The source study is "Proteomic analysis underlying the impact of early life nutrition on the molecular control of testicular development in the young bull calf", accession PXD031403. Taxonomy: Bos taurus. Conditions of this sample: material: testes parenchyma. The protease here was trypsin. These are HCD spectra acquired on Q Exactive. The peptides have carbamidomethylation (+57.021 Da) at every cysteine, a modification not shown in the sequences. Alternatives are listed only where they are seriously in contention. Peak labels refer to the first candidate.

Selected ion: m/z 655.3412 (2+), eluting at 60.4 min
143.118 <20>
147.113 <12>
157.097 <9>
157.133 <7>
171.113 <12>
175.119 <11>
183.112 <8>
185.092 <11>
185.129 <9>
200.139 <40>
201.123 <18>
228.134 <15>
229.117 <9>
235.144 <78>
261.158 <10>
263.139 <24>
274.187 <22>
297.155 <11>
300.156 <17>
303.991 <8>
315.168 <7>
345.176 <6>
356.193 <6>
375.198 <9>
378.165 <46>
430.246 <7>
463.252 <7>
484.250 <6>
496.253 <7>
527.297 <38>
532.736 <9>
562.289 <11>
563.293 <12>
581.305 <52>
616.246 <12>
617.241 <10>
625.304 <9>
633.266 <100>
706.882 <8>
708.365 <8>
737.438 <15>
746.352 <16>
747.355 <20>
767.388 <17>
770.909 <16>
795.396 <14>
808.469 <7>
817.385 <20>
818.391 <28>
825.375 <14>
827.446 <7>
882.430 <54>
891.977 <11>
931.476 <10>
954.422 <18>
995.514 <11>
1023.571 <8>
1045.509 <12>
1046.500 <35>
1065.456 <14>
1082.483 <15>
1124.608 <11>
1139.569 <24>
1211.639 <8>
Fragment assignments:
| m/z | ion |
|---|---|
| 175.12 | y1 |
| 274.19 | y2 |
| 708.37 | y6 |
| 795.40 | y7 |
| 882.43 | y8 |
| 995.51 | y9 |
| 1139.57 | y11 |
| 171.11 | b2 |
| 228.13 | b3 |
| 315.17 | b4 |
| 297.16 | b4-H2O |
| 143.12 | a2 |
| 200.14 | a3 |
| 345.18 | int(GSIS) |
Peptide call: AVGSISSTAFDVR
Conf.: 99%
Other contenders: none found
Elemental formula: C56H92N16O20; Error: +0.4 ppm; Backbone bonds with an ion: 8 of 12; Source protein: Clustered mitochondria protein homolog (CLUH, A0A3Q1LJJ5); Location: 898-910; Species: Bos taurus; Neutral mass: 1308.668 Da; Residues the ladder does not order: A1-V2, T8-D11
Probable co-eluting peptide: NLQEAEEWYK/2 at m/z 655.31, with y1 147.11, b3 356.19, y3 496.25, y6 825.38, y7 954.42, y8 1082.48